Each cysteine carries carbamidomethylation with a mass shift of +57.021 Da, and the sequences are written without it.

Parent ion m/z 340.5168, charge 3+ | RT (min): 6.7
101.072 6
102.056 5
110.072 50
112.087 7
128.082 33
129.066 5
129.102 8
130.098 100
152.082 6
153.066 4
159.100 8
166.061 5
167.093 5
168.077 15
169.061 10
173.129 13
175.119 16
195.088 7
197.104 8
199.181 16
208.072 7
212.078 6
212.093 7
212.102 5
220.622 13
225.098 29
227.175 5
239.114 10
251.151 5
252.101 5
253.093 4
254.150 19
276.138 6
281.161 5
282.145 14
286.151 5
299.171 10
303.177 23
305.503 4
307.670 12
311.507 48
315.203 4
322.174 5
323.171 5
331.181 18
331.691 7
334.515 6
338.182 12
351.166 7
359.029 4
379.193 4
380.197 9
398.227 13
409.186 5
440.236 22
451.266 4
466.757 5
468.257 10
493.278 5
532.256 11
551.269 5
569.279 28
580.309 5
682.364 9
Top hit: SHLIEHQR (0.55); SHLLQ(+0.98)HQR (0.15); SHLIQ(+0.98)HQR (0.15)
Labelled peaks, assuming the first: 101.072 (imm Q); 102.056 (imm E); 110.072 (imm H); 112.087 (imm R-NH3); 175.119 (y1); 197.104 (a2); 220.622 (y3++); 225.098 (b2); 276.138 (y4-H2O++); 286.151 (y2-NH3); 303.177 (y2); 311.507 (y7+++); 334.515 (precursor-H2O+++); 338.182 (b3); 398.227 (y6++); 440.236 (y3); 451.266 (b4); 466.757 (y7++); 493.278 (int(HLIE)); 551.269 (y4-H2O); 569.279 (y4); 580.309 (b5); 682.364 (y5)

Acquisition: The sample was prepared from Homo sapiens. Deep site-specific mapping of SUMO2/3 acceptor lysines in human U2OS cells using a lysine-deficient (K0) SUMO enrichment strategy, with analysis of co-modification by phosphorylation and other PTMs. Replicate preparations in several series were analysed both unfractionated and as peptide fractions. Recorded for this sample: strain: U2OS; material: cells; method: Q Exactive HF; fraction: F2. enzyme=trypsin. The experiment used HCD for fragmentation.